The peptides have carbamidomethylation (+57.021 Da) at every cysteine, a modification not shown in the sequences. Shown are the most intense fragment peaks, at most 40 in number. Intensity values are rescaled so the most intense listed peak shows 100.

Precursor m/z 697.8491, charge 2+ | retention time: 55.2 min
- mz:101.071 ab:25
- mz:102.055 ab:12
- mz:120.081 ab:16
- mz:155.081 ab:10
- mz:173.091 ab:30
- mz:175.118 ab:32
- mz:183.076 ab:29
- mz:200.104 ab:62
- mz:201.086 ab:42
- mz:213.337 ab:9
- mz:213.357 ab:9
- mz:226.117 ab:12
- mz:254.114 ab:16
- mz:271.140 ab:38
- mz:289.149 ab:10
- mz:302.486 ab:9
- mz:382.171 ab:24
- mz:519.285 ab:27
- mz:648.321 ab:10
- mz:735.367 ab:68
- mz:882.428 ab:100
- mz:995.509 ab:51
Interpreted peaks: y1 +R 175.118, y5 519.285, y6 +E 648.321, y7 +S 735.367, y8 +F 882.428, y9 +L 995.509, b2 +EA 201.086, b2-H2O 183.076, b3-H2O 254.114, b4-H2O 382.171, a1 102.055, a2 173.091, int. AQ 200.104, int. AAQ 271.140, immonium Q 101.071, immonium F 120.081
Peptide call: EAAQLFSESSVAR
Estimated confidence: secure, 99%
Elemental formula: C59H95N17O22 | Error: -0.1 ppm | Intensity explained: 91% | Backbone bonds with an ion: 7 of 12 | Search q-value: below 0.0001

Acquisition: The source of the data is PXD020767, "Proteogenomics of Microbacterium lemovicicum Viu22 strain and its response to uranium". Sample species: Microbacterium sp. LEw-1055. Sample details: strain: Viu22. Proteolysis: trypsin. The instrument in this experiment was Q Exactive HF.